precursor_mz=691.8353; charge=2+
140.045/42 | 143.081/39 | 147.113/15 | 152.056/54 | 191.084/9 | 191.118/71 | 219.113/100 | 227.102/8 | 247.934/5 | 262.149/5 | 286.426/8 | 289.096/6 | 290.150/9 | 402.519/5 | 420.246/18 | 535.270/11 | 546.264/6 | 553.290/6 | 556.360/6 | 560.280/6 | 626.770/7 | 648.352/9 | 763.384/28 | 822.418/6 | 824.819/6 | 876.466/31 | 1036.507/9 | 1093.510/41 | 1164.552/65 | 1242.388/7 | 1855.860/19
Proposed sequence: FAAGC[+57.0215]LDIN[+0.9840]SSVK [0.99]
Molecular formula: C59H95N15O21S
Error: +0.9 ppm
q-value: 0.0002
Protein's organism: Caenorhabditis elegans
Observed mass: 1381.656 Da
Order taken from the database: F1-A2, S10-V12
Ion assignments:
140.045/42 = ? | 143.081/39 = AA internal | 147.113/15 = y1 | 152.056/54 = ? | 191.084/9 = ? | 191.118/71 = a2 | 219.113/100 = b2 | 227.102/8 = ? | 247.934/5 = ? | 262.149/5 = ? | 286.426/8 = ? | 289.096/6 = AGC[+57.0215] internal | 290.150/9 = b3 | 402.519/5 = ? | 420.246/18 = y4 | 535.270/11 = y5 | 546.264/6 = ? | 553.290/6 = ? | 556.360/6 = ? | 560.280/6 = ? | 626.770/7 = ? | 648.352/9 = y6 | 763.384/28 = y7 | 822.418/6 = ? | 824.819/6 = ? | 876.466/31 = y8 | 1036.507/9 = y9 | 1093.510/41 = y10 | 1164.552/65 = y11 | 1242.388/7 = ? | 1855.860/19 = ?

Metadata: The specimen is from Caenorhabditis elegans. Experimental condition: material: whole worm lysate, RNA bait pulldown; time: gravid adult; medium: NGM plates with E. coli HB101. Digested with trypsin. Analysis was carried out on Q Exactive. Fragments with a clear isotope pattern were recalculated as singly charged ions.